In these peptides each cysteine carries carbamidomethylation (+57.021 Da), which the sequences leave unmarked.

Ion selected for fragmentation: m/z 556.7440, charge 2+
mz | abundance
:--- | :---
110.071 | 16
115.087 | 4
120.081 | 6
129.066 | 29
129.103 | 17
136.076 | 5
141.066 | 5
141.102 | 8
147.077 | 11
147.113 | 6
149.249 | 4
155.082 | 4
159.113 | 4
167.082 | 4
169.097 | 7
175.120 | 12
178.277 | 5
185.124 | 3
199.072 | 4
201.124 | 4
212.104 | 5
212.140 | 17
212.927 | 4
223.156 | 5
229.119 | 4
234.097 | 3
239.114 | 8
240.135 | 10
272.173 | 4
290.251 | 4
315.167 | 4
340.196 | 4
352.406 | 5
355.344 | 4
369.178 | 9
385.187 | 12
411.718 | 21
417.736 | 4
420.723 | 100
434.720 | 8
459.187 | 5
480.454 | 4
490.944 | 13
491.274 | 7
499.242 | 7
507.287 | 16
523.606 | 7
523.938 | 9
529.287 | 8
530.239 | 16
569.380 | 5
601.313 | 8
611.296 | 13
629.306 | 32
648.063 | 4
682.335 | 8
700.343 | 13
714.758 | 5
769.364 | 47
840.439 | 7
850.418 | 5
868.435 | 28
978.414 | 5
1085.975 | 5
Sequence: no confident match

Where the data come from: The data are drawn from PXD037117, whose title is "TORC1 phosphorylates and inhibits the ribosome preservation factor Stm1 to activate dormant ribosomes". The study covers Saccharomyces cerevisiae and Homo sapiens. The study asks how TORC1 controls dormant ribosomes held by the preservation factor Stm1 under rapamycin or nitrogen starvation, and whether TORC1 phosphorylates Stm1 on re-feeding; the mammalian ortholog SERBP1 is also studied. The sample: extract: phosphopeptides (Fe(III)-IMAC enrichment). The spectra were recorded on Orbitrap Fusion Lumos.